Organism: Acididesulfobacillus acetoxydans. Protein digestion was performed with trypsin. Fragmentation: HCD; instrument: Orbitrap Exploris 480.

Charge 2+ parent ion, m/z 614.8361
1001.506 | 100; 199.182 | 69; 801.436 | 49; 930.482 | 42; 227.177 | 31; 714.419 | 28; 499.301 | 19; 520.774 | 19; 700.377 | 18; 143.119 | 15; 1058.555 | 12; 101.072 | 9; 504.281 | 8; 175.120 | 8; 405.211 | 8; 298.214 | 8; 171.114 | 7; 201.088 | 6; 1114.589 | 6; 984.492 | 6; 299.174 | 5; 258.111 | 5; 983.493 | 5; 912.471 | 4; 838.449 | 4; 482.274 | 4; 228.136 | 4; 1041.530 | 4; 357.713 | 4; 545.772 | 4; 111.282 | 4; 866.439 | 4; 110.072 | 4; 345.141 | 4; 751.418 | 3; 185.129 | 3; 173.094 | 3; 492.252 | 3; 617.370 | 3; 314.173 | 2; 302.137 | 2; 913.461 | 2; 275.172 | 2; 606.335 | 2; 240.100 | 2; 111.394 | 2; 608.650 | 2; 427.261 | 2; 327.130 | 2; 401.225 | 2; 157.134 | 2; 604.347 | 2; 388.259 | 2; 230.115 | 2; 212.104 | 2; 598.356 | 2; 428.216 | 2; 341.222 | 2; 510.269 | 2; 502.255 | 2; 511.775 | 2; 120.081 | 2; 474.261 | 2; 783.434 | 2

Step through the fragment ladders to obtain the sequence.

Precursor m/z 614.8361, charge 2+, neutral mass 1227.658 Da.

Stepping through the y ions from the C-terminus, beginning from water plus a proton (19.018):
y1 175.120: +156.102 = R
y3 405.211: +230.091 = a gap (could be E + T, or M + V, in either order)
y4 504.281: +99.070 = V
y5 617.370: +113.089 = L/I
y6 714.419: +97.049 = P
y? 1058.555: +344.136 = unidentified residues
From the final y ion to the whole peptide (MH+): 170.11 = a gap (could be A + V, or G + L/I, in either order)

Here is the b series, read from the N-terminus and starting from a proton (1.007):
b2 171.114: +170.107 = a gap (could be A + V, or G + L/I, in either order)
b3 299.174: +128.060 = Q
b4 428.216: +129.042 = E

Across the two ladders, b 428.216 to the complement of y 714.419: 87.04 = S

Result: <170.107>QESPLV<230.091>R, incomplete where a mass is shown. Leu and Ile weigh the same, so both are written L.

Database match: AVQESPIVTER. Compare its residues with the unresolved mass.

- AV: calculated 170.106, observed 170.107
- TE: calculated 230.090, observed 230.091
The peptide's calculated mass is 1227.646 Da.

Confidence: almost certain, 99%
Annotated peaks:
101.072: immonium Q
143.119: a2+
171.114: b2+
175.120: y1+
299.174: b3+
327.130: int. QES-H2O
345.141: int. QES
357.713: y6++
401.225: y7++
405.211: y3+
428.216: b4+
504.281: y4+
520.774: y9-H2O++
617.370: y5+
714.419: y6+
783.434: y7-H2O+
913.461: y8-NH3+
1041.530: y9-NH3+
1058.555: y9+
Another precursor seems to contribute: IIAETSNPNLR/2 at m/z 614.34, with b2+ 227.177, b3+ 298.214, b4+ 427.261, y4+ 499.301, y6+ 700.377, y9+ 1001.506, y10+ 1114.589